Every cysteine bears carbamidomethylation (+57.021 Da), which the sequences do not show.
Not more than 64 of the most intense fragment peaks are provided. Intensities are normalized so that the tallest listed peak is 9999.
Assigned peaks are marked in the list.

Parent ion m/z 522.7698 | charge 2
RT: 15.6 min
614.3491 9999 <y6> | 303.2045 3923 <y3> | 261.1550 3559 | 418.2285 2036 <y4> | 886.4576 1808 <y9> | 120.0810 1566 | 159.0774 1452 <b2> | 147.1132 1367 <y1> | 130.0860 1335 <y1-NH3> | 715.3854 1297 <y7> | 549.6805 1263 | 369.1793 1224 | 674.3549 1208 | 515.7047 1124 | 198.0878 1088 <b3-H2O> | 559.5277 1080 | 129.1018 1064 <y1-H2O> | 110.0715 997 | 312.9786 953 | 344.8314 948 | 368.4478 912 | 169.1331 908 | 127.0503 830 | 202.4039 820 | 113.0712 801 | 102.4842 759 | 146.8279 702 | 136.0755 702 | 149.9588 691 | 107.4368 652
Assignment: ASGNTPVDGVK
Confidence in the match: 99%
Could also be: -
Mods: none
Error: +0.3 ppm
Cleavages seen: 6 of 10
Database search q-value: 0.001
Source protein: Cellulose binding domain containing protein (ACA1_160160, L8HBQ6)
Location: 205-215
Measured neutral mass: 1043.525 Da
Peptide ends: one end was not made by the enzyme
Order taken from the database: A1-S2, G3-N4, P6-V7, G9-V10

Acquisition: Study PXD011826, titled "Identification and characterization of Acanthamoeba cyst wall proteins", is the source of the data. The material is from Acanthamoeba castellanii str. Neff. Sample details: strain: Neff; material: purified mature cyst walls. The enzyme used for digestion was trypsin.